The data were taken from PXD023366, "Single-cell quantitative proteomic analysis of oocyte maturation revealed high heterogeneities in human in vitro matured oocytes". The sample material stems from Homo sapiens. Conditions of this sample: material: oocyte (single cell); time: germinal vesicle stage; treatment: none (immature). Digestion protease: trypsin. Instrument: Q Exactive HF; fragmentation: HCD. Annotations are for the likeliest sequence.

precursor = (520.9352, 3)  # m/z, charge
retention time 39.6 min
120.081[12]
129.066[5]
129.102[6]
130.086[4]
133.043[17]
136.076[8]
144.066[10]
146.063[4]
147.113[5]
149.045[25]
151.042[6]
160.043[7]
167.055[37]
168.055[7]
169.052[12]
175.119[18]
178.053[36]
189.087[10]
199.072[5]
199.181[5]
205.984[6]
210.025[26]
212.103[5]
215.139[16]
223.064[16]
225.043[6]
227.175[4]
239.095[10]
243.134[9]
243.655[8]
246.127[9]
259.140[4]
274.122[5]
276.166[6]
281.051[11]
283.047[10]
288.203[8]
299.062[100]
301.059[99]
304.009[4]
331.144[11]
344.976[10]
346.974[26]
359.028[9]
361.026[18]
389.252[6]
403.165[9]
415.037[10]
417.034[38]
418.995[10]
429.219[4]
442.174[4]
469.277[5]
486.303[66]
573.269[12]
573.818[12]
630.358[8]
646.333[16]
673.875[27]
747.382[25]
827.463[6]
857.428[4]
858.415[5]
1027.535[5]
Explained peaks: 133.04 (C(cam) immonium); 175.12 (y1+); 215.14 (a2+); 243.13 (b2+); 243.66 (y4++); 259.14 (y2-NH3+); 276.17 (y2+); 331.14 (int C[Carbamidomethyl]LG); 389.25 (y3+); 403.17 (b3+); 429.22 (y7-H2O++); 469.28 (y4-NH3+); 486.30 (y4+); 573.27 (b5+); 646.33 (y5+); 747.38 (y6+); 857.43 (y7-H2O+); 858.42 (y7-NH3+); 1027.54 (y9-H2O+)
Call: LEC[Carbamidomethyl]LGLQTC[Carbamidomethyl]PITR
Certainty: very strong
Next best: -
Elemental formula: C65H113N19O21S2; Monoisotopic mass: 1559.7800 Da; Mass error: +2.4 ppm; Explained intensity: 26%; Bond coverage: 9 of 12; Protein: NACHT, LRR and PYD domains-containing protein 9 (NLRP9, Q7RTR0); Location: 887-899; Measured neutral mass: 1559.784 Da